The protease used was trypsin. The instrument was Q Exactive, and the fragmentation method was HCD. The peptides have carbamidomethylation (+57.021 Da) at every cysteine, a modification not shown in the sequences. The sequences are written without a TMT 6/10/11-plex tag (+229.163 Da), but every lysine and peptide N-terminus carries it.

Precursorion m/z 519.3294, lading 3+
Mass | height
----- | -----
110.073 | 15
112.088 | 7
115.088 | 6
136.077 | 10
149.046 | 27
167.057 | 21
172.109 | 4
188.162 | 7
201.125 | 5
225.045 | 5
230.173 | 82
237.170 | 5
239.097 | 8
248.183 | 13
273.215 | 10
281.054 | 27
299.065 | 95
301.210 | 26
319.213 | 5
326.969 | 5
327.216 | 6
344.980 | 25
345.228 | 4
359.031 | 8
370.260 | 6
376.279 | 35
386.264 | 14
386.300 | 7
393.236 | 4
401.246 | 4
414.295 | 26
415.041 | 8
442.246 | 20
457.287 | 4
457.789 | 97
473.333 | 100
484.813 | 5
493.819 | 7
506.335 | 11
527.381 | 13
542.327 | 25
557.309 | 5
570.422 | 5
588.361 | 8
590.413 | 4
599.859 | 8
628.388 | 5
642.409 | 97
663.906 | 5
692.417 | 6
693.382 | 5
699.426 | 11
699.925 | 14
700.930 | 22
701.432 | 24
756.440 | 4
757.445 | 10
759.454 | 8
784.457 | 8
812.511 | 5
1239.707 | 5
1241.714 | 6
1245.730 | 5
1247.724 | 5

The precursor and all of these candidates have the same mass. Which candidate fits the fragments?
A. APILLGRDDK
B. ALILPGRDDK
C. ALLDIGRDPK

C, peptide ALLDIGRDPK.

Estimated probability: 99%
Ions assigned: imm(R-NH3) 112.09 | whole tag 230.17 | y2++ 237.17 | a1 273.22 | b1 301.21 | internal-IGR 327.22 | y1 376.28 | a2 386.30 | y5++ 401.25 | b2 414.30 | internal-DIGR 442.25 | y6++ 457.79 | y2 473.33 | b7++ 484.81 | b3 527.38 | b8++ 542.33 | y3 588.36 | y9++ 628.39 | b4 642.41 | y5-NH3 784.46 | b6 812.51